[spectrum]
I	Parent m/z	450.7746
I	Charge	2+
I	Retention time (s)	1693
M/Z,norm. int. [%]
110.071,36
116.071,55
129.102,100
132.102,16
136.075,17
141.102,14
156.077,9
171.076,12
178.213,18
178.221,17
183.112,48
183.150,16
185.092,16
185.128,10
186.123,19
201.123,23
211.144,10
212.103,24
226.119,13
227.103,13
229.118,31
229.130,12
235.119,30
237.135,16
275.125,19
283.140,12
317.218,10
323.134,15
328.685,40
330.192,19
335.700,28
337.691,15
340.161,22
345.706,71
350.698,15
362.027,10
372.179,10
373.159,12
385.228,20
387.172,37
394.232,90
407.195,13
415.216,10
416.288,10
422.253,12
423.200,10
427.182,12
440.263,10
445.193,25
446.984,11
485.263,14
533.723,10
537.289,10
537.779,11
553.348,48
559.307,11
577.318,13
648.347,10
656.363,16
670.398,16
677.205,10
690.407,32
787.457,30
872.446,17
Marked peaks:
y1 +I: 132.102
y3 +GK: 317.218
y4 +V: 416.288
y5 +H: 553.348
y6 +H: 690.407
y6^2: 345.706
y7 +P: 787.457
y7^2: 394.232
b2 +LP: 211.144
b4 +HH: 485.263
b7^2 +VGK: 385.228
b3-H2O: 330.192
a2: 183.150
PHH internal: 372.179
HVGK internal: 422.253
PHHVGK internal: 656.363
H immonium: 110.071
Assignment: LPHHVGKI
Certainty: firm
Modified residues: none; Monoisotopic mass: 899.5341 Da; Precursor mass error: +0.6 ppm; Explained intensity: 33%; Backbone bonds with an ion: 6 of 7; Protein match: Cadherin-5 (CDH5, P33151); Position in protein: 64-71; Taxon: Homo sapiens; Residues the ladder does not order: G6-K7

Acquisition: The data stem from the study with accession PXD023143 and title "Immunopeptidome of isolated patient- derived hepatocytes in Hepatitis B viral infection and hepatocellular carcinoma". The sample was prepared from Homo sapiens. Experimental condition: extract: HLA-I bound peptides (immunoprecipitation). The peptides went into the measurement without being digested by a protease. Instrument = Orbitrap Fusion Lumos; fragmentation = HCD.